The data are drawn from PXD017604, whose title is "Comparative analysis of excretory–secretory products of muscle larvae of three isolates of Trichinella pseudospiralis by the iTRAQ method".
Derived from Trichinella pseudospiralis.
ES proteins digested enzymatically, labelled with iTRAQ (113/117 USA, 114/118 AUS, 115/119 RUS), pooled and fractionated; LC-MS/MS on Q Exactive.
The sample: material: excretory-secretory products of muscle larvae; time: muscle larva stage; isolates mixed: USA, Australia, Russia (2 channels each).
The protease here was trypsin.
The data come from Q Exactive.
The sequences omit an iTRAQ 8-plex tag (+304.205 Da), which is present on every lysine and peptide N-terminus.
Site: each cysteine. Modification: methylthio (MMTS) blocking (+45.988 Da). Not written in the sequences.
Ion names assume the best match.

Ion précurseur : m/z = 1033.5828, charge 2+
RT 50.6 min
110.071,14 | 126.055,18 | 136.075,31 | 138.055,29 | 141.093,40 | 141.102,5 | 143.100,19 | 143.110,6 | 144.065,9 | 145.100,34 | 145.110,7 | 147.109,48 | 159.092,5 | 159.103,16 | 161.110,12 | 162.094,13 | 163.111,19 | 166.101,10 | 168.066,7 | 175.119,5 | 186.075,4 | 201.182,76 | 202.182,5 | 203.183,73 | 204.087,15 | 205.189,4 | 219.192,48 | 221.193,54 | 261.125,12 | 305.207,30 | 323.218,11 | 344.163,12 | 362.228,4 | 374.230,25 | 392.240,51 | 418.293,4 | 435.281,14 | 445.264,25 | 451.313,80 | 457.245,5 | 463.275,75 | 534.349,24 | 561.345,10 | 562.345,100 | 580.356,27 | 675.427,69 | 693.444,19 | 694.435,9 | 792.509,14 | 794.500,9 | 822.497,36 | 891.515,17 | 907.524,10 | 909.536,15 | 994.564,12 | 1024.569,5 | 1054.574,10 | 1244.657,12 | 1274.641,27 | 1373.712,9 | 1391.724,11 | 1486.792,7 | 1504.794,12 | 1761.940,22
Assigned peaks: y1 +K (451.313); y2 +E (580.356); y3 +L (693.444); y4 +V (792.509); y5 +D (907.524); y6 +S (994.564); y8 +SY (1244.657); y9 +F (1391.724); y10 +L (1504.794); b1 +S (392.240); b2 +A (463.275); b3 +V (562.345); b4 +L (675.427); b5 +F (822.497); b6 +S (909.536); b9 +YSD (1274.641); b10 +V (1373.712); b11 +L (1486.792); b2-H2O (445.264); b6-H2O (891.515); b7-H2O (1054.574); a2 (435.281); a3 (534.349); a5 (794.500); parent-H2O²⁺ (1024.569); immonium Y (136.075); whole tag (305.207)
Possible identities:
  SAVLFSYSDVLEK, 0.99
Molecular formula: C81[13C]14H152N20[15N]2O28
Calculated monoisotopic mass: 2065.1557 Da
Error: -2.2 ppm
Backbone bonds with an ion: 12 of 12
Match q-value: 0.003
Cleavage: one end was not made by the enzyme
Order not shown by the fragments: none